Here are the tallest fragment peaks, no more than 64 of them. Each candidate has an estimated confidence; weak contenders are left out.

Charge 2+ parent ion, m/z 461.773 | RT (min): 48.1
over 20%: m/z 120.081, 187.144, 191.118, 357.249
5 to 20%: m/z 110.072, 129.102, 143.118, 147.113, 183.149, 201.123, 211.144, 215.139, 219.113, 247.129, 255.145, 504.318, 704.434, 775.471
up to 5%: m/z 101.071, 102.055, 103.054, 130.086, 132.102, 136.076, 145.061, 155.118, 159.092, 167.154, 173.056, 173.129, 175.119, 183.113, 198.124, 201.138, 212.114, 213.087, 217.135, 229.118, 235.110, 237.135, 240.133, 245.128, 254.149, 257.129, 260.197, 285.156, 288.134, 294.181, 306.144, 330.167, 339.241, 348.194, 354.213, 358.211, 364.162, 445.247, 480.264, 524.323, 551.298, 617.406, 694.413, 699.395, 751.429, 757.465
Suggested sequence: FASLFPLK, 0.99
Elemental formula: C47H71N9O10
Calculated monoisotopic mass: 921.5324 Da
Bond coverage: 7 of 7
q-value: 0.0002
Taxon: Saccharomyces cerevisiae
Termini: one end was not made by the enzyme
Annotated peaks: {"imm(F)": 120.081, "y3": 357.249, "a2": 191.118, "y6": 704.434, "int SL": 201.123, "y1": 147.113, "b2": 219.113, "y4": 504.318, "y7": 775.471, "y1-H2O": 129.102, "int PL": 211.144, "int PL-CO": 183.149, "y1-NH3": 130.086, "int SL-CO": 173.129, "y2": 260.197, "int FP": 245.128, "y3-H2O": 339.241, "y5": 617.406, "b3-H2O": 288.134, "int FP-CO": 217.135, "b3": 306.144, "int SLF": 348.194, "int SL-H2O": 183.113, "int SLFP": 445.247, "int LFP": 358.211, "y7-H2O": 757.465}

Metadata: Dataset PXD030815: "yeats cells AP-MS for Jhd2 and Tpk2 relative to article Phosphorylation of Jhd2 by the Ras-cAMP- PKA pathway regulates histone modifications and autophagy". Sample source (organism): Saccharomyces cerevisiae. Recorded for this sample: material: affinity-purified protein complexes from cell lysate; medium: YPD rich medium; time: grown to OD600 1.0; extract: anti-FLAG or IgG bead affinity purification, on-bead trypsin digest. Protease: trypsin. Recorded with HCD fragmentation (instrument: Q Exactive HF).